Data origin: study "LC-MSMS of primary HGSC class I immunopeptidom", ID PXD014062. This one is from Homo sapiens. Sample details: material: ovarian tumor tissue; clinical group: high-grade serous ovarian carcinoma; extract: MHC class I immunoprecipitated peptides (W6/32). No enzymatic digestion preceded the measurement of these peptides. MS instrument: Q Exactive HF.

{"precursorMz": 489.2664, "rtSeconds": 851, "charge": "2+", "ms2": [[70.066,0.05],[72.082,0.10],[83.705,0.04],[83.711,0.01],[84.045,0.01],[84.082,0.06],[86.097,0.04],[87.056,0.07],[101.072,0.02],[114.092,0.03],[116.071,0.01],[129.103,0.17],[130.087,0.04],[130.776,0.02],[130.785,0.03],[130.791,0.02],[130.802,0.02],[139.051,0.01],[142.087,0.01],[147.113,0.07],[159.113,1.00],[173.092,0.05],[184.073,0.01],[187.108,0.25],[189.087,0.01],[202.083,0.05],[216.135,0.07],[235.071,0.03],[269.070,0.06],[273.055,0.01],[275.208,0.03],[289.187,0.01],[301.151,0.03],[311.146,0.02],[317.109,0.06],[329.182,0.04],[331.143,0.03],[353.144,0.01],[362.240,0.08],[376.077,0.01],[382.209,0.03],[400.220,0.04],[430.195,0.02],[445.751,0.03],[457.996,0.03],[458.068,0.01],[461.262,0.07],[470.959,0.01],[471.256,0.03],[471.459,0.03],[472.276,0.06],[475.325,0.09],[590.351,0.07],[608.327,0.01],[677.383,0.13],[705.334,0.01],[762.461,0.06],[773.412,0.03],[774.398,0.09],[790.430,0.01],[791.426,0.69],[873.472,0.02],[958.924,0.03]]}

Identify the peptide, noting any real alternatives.
SVNSDISKK
Est. probability: 99%
Alternatives: nothing close

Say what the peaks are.
147.11 -> y1 | 275.21 -> y2 | 362.24 -> y3 | 475.33 -> y4 | 590.35 -> y5 | 677.38 -> y6 | 791.43 -> y7 | 445.75 -> y8²⁺ | 187.11 -> b2 | 301.15 -> b3 | 129.10 -> y1-H2O | 130.09 -> y1-NH3 | 773.41 -> y7-H2O | 774.40 -> y7-NH3 | 873.47 -> y8-NH3 | 159.11 -> a2 | 184.07 -> int NS-H2O | 202.08 -> int NS | 216.14 -> int SK | 317.11 -> int NSD | 430.20 -> int NSDI | 72.08 -> imm(V) | 84.08 -> imm(K-NH3) | 86.10 -> imm(L/I) | 87.06 -> imm(N)

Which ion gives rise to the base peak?
For m/z 159.113, the assignment is a2: the first 2 residues (SV), charge 1+, minus CO.

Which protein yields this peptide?
MyoD family inhibitor domain-containing protein (MDFIC, Q9P1T7), residues 140 to 148.

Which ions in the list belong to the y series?
y1, y2, y3, y4, y5, y6, y7 and y8.